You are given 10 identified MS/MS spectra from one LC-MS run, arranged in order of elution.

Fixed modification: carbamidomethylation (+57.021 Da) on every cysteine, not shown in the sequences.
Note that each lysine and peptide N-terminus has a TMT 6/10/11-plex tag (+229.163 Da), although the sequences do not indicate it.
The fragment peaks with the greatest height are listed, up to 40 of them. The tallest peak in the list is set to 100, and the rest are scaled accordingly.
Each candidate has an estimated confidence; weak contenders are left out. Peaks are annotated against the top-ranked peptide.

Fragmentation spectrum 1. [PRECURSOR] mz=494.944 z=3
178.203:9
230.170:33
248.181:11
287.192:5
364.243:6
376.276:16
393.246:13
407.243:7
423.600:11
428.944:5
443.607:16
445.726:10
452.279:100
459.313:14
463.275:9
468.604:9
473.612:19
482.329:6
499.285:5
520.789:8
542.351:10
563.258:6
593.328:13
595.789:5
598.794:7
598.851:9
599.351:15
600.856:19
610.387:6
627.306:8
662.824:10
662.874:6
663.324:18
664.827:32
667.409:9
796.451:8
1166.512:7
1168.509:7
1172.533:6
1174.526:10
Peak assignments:
intact tag	230.170
prec-CH4SO+++	473.612
y1	376.276
y2-CH4SO	459.313
b4-NH3	667.409
b5-NH3	796.451
b5++	407.243
b2-NH3	482.329
b3-NH3	610.387
Best match: RLQGEM[Oxidation]M[Oxidation]K
Match probability: 90%
Calculated monoisotopic mass: 1481.8100 Da

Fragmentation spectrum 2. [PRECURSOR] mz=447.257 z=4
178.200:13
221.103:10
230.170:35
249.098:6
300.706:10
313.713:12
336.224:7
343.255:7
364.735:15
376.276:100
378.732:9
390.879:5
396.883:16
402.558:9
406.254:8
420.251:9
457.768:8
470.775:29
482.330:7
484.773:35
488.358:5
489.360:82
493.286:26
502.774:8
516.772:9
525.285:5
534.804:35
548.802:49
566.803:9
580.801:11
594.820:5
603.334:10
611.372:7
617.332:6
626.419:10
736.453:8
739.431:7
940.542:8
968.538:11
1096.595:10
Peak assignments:
y1	376.276
y2	489.360
intact tag	230.170
y3++	313.713
b6-CH4SO	968.538
b7++	580.801
b7-CH4SO	1096.595
y3	626.419
b4++	378.732
b6++	516.772
b2-NH3	482.330
b1	343.255
b4-NH3	739.431
b3-NH3	611.372
Best match: LREQM[Oxidation]EQHLK
Match probability: 99%
Calculated monoisotopic mass: 1784.9973 Da

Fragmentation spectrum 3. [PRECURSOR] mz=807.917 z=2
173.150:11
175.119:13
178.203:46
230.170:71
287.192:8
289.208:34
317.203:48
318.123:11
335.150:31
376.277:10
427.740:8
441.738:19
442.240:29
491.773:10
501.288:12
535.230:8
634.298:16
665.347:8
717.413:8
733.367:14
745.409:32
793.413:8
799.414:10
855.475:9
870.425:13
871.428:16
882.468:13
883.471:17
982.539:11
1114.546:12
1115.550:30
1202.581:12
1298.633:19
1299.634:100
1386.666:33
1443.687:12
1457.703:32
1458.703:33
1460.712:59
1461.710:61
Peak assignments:
intact tag	230.170
b1	317.203
a1	289.208
b5	745.409
y2	335.150
b6++	441.738
y11	1298.633
y5	634.298
y6	733.367
y1	175.119
b6	882.468
y7	870.425
b3	501.288
y9	1114.546
y2-NH3	318.123
y4	535.230
a5	717.413
Best match: SPSPFHVVAECR
Match probability: 99%
Calculated monoisotopic mass: 1613.8187 Da

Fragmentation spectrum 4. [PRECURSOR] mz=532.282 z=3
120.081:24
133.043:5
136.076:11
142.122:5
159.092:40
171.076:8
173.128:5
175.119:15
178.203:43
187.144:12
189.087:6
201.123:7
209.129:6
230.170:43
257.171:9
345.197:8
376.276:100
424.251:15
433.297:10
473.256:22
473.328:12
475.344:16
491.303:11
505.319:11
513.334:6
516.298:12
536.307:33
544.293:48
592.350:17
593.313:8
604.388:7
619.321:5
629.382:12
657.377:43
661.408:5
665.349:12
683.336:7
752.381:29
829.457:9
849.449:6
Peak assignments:
y1	376.276
b3	544.293
intact tag	230.170
b4	657.377
imm. W	159.092
y2	536.307
y4	752.381
b2	473.256
a3	516.298
a4	629.382
y3	665.349
b1	345.197
imm. C(cam)	133.043
Best match: DQALWSECK
Match probability: 99%
Calculated monoisotopic mass: 1593.8227 Da

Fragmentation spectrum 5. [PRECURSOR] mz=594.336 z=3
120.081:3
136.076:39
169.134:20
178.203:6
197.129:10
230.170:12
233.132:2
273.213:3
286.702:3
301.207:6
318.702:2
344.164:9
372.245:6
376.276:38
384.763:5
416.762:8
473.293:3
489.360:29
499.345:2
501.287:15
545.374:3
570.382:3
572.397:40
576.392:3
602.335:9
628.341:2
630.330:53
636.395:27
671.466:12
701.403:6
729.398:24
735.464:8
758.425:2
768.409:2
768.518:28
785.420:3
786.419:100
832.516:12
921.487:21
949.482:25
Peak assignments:
b6	786.419
b4	630.330
y3-CH4SO	572.397
imm. Y	136.076
y1	376.276
y2	489.360
y5-CH4SO	768.518
y3	636.395
b7	949.482
b5	729.398
a7	921.487
PV-CO internal	169.134
b3	501.287
intact tag	230.170
y4-CH4SO	671.466
y5	832.516
PV internal	197.129
a4	602.335
PVM[Oxidation] internal	344.164
y5++	416.762
y4	735.464
a5	701.403
b2	372.245
b1	301.207
y5-CH4SO++	384.763
a3	473.293
y3-CH4SO++	286.702
a1	273.213
b6-H2O	768.409
a6	758.425
y3++	318.702
Best match: AAEEVGYPVM[Oxidation]IK
Match probability: 99%
Calculated monoisotopic mass: 1779.9847 Da

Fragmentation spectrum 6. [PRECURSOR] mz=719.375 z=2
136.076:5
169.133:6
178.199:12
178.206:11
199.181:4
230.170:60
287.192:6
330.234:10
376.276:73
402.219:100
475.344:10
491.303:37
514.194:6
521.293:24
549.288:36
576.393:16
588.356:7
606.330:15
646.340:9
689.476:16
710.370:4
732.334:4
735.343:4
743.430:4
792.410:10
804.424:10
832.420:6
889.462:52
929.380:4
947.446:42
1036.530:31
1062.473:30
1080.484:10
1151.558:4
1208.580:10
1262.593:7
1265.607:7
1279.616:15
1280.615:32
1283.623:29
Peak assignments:
b2	402.219
y1	376.276
intact tag	230.170
y5	889.462
b6	947.446
y2	491.303
b3	549.288
y6	1036.530
b7	1062.473
a3	521.293
y3	606.330
y4	792.410
a5	804.424
b4	646.340
b5	832.420
b1	287.192
PWDD internal	514.194
y7	1151.558
prec-H2O++	710.370
Best match: GDFPWDDK
Match probability: 99%
Calculated monoisotopic mass: 1436.7342 Da

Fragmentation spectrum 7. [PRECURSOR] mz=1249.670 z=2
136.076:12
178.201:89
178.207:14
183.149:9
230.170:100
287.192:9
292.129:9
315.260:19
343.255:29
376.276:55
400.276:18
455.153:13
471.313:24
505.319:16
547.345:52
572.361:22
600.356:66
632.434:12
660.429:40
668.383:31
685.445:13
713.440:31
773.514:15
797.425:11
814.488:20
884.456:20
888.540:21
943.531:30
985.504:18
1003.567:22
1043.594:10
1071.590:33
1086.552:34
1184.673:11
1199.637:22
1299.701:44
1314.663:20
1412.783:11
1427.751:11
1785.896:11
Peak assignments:
intact tag	230.170
b3	600.356
y1	376.276
b9	1299.701
y7	1086.552
b7	1071.590
b4	713.440
y3	668.383
b6	943.531
b1	343.255
b2	471.313
y8	1199.637
a3	572.361
y5	884.456
b5	814.488
y9	1314.663
a1	315.260
y6	985.504
y2	505.319
a4	685.445
imm. Y	136.076
b8	1184.673
b10	1412.783
y13	1785.896
y10	1427.751
y4	797.425
a7	1043.594
Best match: IQEITEQLDITTSEYEK
Match probability: 99%
Calculated monoisotopic mass: 2497.3205 Da

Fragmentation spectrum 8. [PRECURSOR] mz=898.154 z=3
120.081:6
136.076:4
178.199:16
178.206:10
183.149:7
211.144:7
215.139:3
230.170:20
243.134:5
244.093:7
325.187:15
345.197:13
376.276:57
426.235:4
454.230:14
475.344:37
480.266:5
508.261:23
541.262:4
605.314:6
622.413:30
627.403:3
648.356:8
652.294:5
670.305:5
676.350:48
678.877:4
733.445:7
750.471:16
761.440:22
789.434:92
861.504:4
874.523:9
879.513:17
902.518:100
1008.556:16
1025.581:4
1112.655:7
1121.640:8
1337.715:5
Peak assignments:
b6	902.518
b5	789.434
y1	376.276
b4	676.350
y2	475.344
y3	622.413
b2	508.261
a5	761.440
intact tag	230.170
y5	879.513
y6	1008.556
y4	750.471
PLN internal	325.187
PLNE internal	454.230
b1	345.197
a6	874.523
a4	648.356
y7	1121.640
LP-CO internal	183.149
NE internal	244.093
LP internal	211.144
y4-NH3	733.445
b8	1112.655
b3	605.314
imm. F	120.081
EL internal	243.134
a2	480.266
y9	1337.715
PLNESE internal	670.305
PLNES internal	541.262
imm. Y	136.076
y5-H2O	861.504
EL-CO internal	215.139
Best match: DYPALLPLNESELEEQFVK
Match probability: 99%
Calculated monoisotopic mass: 2691.4413 Da

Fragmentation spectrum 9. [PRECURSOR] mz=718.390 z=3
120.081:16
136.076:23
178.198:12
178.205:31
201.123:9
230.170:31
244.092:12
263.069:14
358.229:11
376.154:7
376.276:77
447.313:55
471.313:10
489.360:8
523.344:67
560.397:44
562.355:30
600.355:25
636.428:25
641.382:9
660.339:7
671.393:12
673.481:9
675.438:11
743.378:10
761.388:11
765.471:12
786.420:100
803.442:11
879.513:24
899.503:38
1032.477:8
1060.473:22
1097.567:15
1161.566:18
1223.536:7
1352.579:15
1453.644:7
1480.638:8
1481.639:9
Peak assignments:
b5	786.420
y1	376.276
y2	523.344
b6	899.503
intact tag	230.170
y3	636.428
b3	600.355
y5	879.513
b8	1161.566
imm. F	120.081
b8-CH4SO	1097.567
M[Oxidation]D internal	263.069
NE internal	244.092
y4	765.471
b4	671.393
b1	358.229
b2	471.313
DIM[Oxidation] internal	376.154
Best match: QLEADIM[Oxidation]DINEIFK
Match probability: 99%
Calculated monoisotopic mass: 2152.1492 Da

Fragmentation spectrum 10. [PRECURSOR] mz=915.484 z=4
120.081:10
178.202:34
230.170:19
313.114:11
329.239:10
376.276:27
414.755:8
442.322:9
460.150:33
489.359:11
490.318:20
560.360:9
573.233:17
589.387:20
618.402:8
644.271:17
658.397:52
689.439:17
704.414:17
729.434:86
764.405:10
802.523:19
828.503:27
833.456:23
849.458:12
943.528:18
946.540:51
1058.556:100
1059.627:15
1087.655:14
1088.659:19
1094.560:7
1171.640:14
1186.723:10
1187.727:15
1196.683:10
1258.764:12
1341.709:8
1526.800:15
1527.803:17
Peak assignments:
b8	1058.556
b5	729.434
b4	658.397
y6	946.540
y1	376.276
b6	828.503
y5	833.456
y2	490.318
y3	589.387
intact tag	230.170
b7	943.528
y4	704.414
y11 13C	1527.803
y11	1526.800
y7	1059.627
b9	1171.640
imm. F	120.081
y8	1196.683
b1	329.239
b2	442.322
b11-H2O	1341.709
Best match: VLTDAVDDITSIDDFLAVSENHILEDVNK
Match probability: 99%
Calculated monoisotopic mass: 3657.9031 Da

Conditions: Organism(s): Mus musculus. Sample details: run type: fraction series; material: liver; genotype: Hlcs floxed; time: 24 h fasted; tmt mix: eGFP-injected control and iCre-injected Hlcs liver knockout; fraction: 1. The protease used was trypsin. Which instrument and fragmentation? Orbitrap Fusion Lumos and HCD.